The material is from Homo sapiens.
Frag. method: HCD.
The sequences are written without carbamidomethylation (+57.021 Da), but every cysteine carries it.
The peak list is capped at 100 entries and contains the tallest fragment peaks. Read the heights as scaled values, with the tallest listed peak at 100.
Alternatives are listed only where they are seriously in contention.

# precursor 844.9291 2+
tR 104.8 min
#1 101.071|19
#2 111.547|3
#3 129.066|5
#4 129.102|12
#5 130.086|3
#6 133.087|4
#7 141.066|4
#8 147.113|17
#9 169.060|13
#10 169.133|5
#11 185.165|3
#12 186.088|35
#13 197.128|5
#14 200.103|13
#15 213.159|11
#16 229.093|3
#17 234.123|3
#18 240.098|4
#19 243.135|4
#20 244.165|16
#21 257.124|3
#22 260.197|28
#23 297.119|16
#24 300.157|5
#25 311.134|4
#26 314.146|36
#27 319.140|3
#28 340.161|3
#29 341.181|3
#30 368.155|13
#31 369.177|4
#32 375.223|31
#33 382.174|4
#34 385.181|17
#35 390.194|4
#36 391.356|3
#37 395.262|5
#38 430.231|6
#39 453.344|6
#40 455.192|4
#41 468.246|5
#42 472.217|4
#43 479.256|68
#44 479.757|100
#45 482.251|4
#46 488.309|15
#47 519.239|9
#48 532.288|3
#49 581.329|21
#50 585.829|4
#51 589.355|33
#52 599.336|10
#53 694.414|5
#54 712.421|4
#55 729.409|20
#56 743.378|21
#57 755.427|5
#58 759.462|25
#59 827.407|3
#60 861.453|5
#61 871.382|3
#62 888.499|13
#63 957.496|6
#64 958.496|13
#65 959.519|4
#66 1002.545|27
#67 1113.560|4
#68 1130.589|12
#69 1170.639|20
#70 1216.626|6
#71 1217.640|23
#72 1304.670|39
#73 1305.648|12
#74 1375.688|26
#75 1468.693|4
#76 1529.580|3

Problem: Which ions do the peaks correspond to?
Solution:
m/z 1304.670: y12+
m/z 314.146: b3+
m/z 186.088: b2+
m/z 589.355: y5+
m/z 375.223: y3+
m/z 260.197: y2+
m/z 1002.545: y9+
m/z 1375.688: y13+
m/z 759.462: y7+
m/z 1217.640: y11+
m/z 743.378: y14-H2O++
m/z 101.071: Q immonium
m/z 147.113: y1+
m/z 385.181: b4+
m/z 297.119: b3-NH3+
m/z 488.309: y4+
m/z 169.060: b2-NH3+
m/z 888.499: y8+
m/z 368.155: b4-NH3+
m/z 200.103: internal QA
m/z 129.102: y1-H2O+
m/z 300.157: internal EGL
m/z 472.217: b5+
m/z 455.192: b5-NH3+
m/z 130.086: y1-NH3+
m/z 257.124: internal QQ

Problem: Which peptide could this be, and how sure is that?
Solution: GQQASSQNEGLTIDLK - almost certain, 99%